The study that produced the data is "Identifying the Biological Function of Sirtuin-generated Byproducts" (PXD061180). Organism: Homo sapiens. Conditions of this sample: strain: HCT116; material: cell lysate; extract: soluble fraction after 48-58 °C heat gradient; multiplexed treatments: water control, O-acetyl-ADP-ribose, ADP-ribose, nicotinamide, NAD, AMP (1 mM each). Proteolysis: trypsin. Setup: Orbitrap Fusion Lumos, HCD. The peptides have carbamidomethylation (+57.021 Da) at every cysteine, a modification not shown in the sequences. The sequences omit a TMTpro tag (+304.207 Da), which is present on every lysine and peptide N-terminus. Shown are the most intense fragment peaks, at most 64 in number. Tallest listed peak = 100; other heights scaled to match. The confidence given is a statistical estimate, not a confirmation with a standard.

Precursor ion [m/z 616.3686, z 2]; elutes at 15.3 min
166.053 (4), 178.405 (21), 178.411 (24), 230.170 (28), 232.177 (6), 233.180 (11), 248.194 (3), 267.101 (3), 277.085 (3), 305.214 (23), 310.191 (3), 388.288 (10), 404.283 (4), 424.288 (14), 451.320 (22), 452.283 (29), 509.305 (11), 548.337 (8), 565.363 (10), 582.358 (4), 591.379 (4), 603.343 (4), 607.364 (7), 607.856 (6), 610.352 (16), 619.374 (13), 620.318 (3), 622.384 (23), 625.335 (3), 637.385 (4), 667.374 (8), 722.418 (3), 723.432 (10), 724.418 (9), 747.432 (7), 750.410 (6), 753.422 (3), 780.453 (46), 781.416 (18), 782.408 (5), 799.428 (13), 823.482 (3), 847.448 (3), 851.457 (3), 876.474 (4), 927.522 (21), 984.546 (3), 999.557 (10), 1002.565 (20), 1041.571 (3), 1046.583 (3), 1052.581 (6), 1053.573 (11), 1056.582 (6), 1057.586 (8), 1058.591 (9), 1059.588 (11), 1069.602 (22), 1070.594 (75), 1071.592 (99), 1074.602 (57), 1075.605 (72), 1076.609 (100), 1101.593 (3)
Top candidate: FASGGGK
Assignment confidence: 80%
Competing matches: another sequence or form, probability 20%
Measured neutral mass: 1230.723 Da
Identified fragments:
- 305.21: cleaved tag
- 424.29: a(1)
- 451.32: y(1)
- 452.28: b(1)
- 548.34: y(3)-NH3
- 565.36: y(3)
- 582.36: a(3)
- 607.36: parent-H2O++
- 607.86: parent-NH3++
- 610.35: b(3)
- 622.38: y(4)
- 667.37: b(4)
- 753.42: a(6)
- 780.45: y(6)
- 781.42: b(6)